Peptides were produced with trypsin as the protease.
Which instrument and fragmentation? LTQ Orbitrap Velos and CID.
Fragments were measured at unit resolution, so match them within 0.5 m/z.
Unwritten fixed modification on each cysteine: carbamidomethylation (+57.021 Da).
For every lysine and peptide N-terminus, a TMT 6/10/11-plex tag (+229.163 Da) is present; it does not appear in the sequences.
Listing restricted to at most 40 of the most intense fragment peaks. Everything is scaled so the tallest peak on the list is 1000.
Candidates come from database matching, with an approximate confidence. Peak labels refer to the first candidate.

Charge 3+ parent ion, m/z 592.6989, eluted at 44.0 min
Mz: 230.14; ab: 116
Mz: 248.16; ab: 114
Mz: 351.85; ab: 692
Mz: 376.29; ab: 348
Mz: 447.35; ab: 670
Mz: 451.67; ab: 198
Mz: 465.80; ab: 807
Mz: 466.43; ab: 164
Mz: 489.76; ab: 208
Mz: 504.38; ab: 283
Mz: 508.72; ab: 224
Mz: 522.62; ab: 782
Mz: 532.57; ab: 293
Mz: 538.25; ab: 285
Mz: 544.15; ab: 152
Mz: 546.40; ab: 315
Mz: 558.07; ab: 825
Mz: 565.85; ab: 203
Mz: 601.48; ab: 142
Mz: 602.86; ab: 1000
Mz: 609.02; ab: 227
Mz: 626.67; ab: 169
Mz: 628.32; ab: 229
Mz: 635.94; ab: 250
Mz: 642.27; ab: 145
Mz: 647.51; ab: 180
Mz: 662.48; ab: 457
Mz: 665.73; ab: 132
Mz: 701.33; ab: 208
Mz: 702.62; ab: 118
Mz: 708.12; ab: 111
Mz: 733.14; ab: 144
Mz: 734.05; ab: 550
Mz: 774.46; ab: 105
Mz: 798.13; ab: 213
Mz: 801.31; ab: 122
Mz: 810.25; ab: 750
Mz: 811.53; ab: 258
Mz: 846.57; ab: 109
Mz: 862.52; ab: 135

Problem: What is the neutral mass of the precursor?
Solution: 1775.075 Da, calculated as (m/z − 1.00728) × 3.

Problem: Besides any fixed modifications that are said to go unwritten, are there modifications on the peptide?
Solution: No reportable modification.

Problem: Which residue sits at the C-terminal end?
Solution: Lysine, i.e. K.

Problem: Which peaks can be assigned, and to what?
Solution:
376.29,y1 +K
504.38,y2 +Q
662.48,y4 +SA
846.57,y6 +LA
538.25,y8 2+ +VE
702.62,b2 +KD
351.85,b2 2+
465.80,b4 2+ +VE
522.62,b5 2+ +L
558.07,b6 2+ +A
601.48,b7 2+ +S
701.33,b9 2+ +AQ

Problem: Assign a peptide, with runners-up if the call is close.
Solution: KDVELASAQK
Est. probability: 0.99

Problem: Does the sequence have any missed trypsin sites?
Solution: missed=1; after K1.